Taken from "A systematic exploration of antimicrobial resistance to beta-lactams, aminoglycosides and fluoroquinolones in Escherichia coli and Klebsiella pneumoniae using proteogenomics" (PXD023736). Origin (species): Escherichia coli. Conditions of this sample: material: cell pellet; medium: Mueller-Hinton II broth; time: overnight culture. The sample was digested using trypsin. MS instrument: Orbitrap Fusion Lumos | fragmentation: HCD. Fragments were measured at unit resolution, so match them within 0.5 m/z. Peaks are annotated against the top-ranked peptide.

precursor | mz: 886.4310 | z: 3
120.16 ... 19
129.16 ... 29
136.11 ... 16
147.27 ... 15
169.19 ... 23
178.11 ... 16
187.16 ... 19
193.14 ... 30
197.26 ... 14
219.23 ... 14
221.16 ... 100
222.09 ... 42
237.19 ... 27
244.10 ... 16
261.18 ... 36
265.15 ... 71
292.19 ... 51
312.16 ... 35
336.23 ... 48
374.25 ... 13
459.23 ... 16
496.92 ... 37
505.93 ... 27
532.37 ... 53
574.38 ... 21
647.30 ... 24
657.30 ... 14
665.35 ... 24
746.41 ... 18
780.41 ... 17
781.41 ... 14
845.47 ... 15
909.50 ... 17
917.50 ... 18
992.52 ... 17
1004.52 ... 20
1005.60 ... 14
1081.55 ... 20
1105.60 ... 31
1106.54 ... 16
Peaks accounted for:
m/z 147.27: y1 +K
m/z 261.18: y2 +N
m/z 374.25: y3 +I
m/z 780.41: y7
m/z 917.50: y8 +H
m/z 459.23: y8^2
m/z 1004.52: y9 +S
m/z 1105.60: y10 +T
m/z 265.15: b2 +(+26)-TH
m/z 336.23: b3 +A
m/z 532.37: b5 +PV
m/z 647.30: b6 +D
m/z 909.50: b8 +FD
m/z 505.93: b9^2 +T
m/z 1081.55: b10 +A
m/z 129.16: y1-H2O
m/z 244.10: y2-NH3
m/z 992.52: b9-H2O
m/z 237.19: a2
m/z 120.16: imm(F)
m/z 136.11: imm(Y)
m/z 1005.60: y9 M+1
m/z 1106.54: y10 M+1
Leading candidate: (+26)-THAPVDFDTAVASTITSHDAGYINK
Probability correct: 85%
Competing matches: none
Calculated monoisotopic mass: 2656.2769 Da
Bonds covered: 14 of 24
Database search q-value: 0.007
Protein match: Formate acetyltransferase 1 (pflB, P09373)
Location: 68-92
Species: Escherichia coli
Measured neutral mass: 2656.271 Da
Order not shown by the fragments: T1-H2, P4-V5, F7-D8, V11-I15, D19-Y22